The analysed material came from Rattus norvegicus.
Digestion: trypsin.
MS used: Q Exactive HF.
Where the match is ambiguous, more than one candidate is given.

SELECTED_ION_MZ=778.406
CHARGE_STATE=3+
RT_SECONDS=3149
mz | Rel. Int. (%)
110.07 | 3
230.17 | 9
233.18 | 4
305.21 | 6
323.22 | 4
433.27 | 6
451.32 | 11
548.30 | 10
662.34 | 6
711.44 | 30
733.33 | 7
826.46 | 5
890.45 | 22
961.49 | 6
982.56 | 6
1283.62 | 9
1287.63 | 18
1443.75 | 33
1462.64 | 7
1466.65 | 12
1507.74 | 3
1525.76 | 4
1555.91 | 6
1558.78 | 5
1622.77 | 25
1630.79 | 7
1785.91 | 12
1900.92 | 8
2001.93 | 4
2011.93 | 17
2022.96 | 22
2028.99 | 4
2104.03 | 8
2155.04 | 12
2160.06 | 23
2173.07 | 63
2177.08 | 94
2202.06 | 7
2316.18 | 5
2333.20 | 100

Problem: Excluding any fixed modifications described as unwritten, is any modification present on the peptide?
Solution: Yes, report a TMTpro tag on the N-terminus and a TMTpro tag on K14.

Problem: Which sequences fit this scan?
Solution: [TMTpro]-QDNLDAFNERDPYK[TMTpro]
Match confidence: 99%

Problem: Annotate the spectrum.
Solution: 305.21: intact tag, 433.27: b1+, 451.32: y1+, 548.30: b2+, 662.34: b3+, 711.44: y3+, 826.46: y4+, 890.45: b5+, 961.49: b6+, 982.56: y5+, 1443.75: y9+, 1507.74: b10+, 1558.78: y10+, 1622.77: b11+, 1785.91: y12+, 2333.20: precursor+

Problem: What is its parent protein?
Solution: Striatin-interacting protein 1 (Strip1, G3V8E2), residues 416 to 429.

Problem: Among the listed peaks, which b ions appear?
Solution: b1, b2, b3, b5, b6, b10 and b11.